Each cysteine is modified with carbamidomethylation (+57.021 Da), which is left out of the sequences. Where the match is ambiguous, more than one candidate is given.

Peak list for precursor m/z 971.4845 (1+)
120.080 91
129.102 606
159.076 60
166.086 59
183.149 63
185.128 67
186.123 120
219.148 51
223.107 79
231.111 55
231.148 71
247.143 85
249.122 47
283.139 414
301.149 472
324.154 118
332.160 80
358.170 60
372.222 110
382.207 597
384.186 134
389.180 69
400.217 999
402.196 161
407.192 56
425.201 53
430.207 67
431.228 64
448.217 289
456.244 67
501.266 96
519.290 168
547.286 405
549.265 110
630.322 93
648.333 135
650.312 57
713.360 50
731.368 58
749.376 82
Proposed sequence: DGKVFTTGF 99%
Monoisotopic mass: 970.4760 Da; Matched intensity: 61%; Bond coverage: 6 of 8; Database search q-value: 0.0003; From protein: Coronin-1B (CORO1B, Q9BR76); Location: 231-239; Observed mass: 970.477 Da; Order taken from the database: D1-K3
What each peak is: 166.086: y1 | 223.107: y2 | 324.154: y3 | 425.201: y4 | 301.149: b3 | 400.217: b4 | 547.286: b5 | 648.333: b6 | 749.376: b7 | 407.192: y4-H2O | 382.207: b4-H2O | 630.322: b6-H2O | 731.368: b7-H2O | 372.222: a4 | 519.290: a5 | 159.076: internal TG | 186.123: internal GK | 219.148: internal VF-CO | 231.111: internal FT-H2O | 247.143: internal VF | 249.122: internal FT | 120.080: Imm-F

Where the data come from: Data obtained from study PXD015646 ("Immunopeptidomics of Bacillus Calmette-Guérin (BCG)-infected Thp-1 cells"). Note that the peptides were measured with no protease digestion. Instrument: Orbitrap Fusion Lumos.